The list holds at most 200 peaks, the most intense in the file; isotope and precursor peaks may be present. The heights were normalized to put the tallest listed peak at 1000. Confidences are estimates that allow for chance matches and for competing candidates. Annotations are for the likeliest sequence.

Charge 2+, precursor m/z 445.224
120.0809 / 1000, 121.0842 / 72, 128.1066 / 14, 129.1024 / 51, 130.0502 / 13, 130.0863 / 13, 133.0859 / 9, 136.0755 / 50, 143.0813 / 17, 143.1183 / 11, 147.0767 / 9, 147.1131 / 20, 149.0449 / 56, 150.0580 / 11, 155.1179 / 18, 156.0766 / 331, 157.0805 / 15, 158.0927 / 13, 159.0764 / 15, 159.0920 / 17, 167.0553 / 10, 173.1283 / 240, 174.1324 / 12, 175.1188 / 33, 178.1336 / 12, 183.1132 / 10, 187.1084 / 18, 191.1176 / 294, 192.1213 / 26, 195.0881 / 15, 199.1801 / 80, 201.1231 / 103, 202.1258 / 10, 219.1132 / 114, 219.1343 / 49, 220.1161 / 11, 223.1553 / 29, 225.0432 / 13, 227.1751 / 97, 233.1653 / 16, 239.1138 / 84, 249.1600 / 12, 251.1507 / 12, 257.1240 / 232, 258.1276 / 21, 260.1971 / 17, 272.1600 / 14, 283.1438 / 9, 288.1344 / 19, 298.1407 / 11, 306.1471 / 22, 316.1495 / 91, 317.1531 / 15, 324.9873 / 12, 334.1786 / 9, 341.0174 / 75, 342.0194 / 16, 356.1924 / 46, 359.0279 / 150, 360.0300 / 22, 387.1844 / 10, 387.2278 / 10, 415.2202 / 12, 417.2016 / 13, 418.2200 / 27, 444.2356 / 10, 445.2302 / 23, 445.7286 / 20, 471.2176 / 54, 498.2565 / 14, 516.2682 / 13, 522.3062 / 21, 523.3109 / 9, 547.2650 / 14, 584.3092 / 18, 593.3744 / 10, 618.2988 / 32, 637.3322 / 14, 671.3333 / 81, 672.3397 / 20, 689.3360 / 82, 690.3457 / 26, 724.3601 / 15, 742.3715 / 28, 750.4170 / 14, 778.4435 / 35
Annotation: 120.08 (immonium F), 156.08 (y1+), 191.12 (a2+), 173.13 (internal SL-CO), 257.12 (y2+), 219.11 (b2+), 201.12 (internal SL), 316.15 (internal SLD), 239.11 (y2-H2O+), 671.33 (y6+), 121.08 (immonium F isotope), 471.22 (y4+), 356.19 (y3+), 742.37 (y7+), 192.12 (a2+ isotope), 306.15 (b3+), 258.13 (y2+ isotope), 672.34 (y6+ isotope), 288.13 (b3-H2O+), 584.31 (y5+), 159.08 (internal AS), 724.36 (y7-H2O+), 157.08 (y1+ isotope), 317.15 (internal SLD isotope), 272.16 (internal ASL), 415.22 (internal SLDV), 174.13 (internal SL-CO isotope), 220.12 (b2+ isotope), 298.14 (internal SLD-H2O), 183.11 (internal SL-H2O), 387.18 (internal ASLD), 202.13 (internal SL isotope)
Proposed peptide: FASLDVTH, almost certain
Mods: none | Elemental formula: C40H60N10O13 | Theoretical neutral mass: 888.4341 Da | Bonds covered: 7 of 7 | Protein: Glycine N-acyltransferase-like protein Keg1 (Keg1, Q9DCY0) | Location: 169-176 | Organism: Mus musculus | Precursor neutral mass: 888.433 Da

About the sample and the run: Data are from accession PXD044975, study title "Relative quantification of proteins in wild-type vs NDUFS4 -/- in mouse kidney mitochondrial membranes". Material from Mus musculus was analysed. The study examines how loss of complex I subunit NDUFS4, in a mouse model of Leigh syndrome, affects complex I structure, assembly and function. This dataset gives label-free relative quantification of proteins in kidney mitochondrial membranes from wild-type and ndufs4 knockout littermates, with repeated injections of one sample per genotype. Sample details: material: kidney mitochondrial membranes; genotype: wild type; health: healthy; time: age 4-5 weeks. Peptides were produced with trypsin as the protease. These are HCD spectra acquired on Q Exactive HF.